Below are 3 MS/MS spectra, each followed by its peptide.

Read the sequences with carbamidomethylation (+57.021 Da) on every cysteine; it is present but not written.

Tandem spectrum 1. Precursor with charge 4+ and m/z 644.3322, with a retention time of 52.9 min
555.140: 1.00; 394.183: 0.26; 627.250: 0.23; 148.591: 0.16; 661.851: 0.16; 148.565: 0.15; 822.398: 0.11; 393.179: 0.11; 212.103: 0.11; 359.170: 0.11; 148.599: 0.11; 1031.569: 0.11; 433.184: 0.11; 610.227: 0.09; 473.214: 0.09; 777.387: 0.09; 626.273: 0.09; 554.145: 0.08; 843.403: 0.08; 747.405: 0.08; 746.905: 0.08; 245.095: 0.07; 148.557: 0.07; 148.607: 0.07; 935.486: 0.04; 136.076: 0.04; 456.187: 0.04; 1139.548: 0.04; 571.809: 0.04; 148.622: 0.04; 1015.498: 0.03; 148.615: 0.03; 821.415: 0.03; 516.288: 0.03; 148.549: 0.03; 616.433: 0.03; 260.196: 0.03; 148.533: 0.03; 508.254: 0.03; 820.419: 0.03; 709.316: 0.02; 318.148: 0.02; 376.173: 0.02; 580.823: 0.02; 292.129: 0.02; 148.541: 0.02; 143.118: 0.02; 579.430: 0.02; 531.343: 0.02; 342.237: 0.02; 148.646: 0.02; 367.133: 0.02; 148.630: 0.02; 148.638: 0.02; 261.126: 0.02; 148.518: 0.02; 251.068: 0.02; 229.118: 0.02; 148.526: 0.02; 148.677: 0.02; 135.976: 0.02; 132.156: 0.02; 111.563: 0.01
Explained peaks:
260.196  y2 +LK
1031.569  y10
516.288  y10++
661.851  y12++ +YQ
746.905  y14++ +GI
820.419  y15++ +M(ox)
229.118  b2 +ID
709.316  b6
822.398  b7 +L
935.486  b8 +I
1139.548  b10 +M(ox)G
571.809  y11-NH3++
136.076  Imm-Y
747.405  y14++ M+1
Likeliest peptide: IDLDHDLIM(ox)GIYQGAADLKSELK
Match probability: 0.90
Next best: none

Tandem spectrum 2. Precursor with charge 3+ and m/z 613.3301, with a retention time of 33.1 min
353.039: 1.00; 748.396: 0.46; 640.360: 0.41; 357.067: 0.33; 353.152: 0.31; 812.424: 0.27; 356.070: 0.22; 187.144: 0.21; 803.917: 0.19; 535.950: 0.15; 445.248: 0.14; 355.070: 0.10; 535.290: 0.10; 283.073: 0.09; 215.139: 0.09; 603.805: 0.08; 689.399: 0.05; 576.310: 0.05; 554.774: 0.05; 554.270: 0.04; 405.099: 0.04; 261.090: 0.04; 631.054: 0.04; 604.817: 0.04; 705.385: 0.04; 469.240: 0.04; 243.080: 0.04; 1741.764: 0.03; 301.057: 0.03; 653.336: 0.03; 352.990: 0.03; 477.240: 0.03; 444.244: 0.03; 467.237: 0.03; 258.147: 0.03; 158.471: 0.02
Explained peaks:
445.248  y4
535.290  y9++
640.360  y11++ +PL
748.396  y13++ +SE
812.424  y14++ +Q
215.139  b2 +TL
576.310  b10++
803.917  b14++
187.144  a2
Likeliest peptide: TLQSEPLPERLEVNGR
Match probability: 0.90
Next best: none

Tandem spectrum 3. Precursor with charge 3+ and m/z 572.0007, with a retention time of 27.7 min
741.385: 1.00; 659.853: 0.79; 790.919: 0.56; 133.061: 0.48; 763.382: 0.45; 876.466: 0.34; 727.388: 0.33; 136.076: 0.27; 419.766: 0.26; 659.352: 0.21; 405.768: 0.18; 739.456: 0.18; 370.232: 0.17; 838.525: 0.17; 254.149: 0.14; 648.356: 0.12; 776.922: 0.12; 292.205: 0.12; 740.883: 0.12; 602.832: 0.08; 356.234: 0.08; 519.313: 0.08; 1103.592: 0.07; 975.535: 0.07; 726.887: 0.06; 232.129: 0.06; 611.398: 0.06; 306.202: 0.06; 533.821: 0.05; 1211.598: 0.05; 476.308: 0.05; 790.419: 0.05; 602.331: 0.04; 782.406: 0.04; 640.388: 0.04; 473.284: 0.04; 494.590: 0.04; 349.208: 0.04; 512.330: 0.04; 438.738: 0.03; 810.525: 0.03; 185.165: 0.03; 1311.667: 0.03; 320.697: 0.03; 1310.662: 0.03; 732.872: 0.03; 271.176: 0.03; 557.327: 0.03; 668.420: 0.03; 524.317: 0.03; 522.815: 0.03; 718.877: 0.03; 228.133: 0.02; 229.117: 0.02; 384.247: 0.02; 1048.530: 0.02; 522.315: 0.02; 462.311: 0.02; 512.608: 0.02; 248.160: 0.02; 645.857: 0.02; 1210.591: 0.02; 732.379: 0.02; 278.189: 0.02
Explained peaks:
248.160  y2 +TK
349.208  y3 +T
519.313  y5 +GL
648.356  y6 +E
763.382  y7 +D
876.466  y8 +I
438.738  y8++
975.535  y9 +V
1103.592  y11 +GA
512.330  b4
611.398  b5 +V
306.202  b5++
668.420  b6 +G
739.456  b7 +A
370.232  b7++
838.525  b8 +V
419.766  b8++
476.308  b9++ +I
533.821  b10++ +D
810.525  a8
228.133  int. VGA
Likeliest peptide: KRQVVGAVIDEGLTTK
Match probability: 0.99
Next best: none

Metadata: The digestion used trypsin. Instrument used: Orbitrap Fusion Lumos. Fragmentation used: HCD.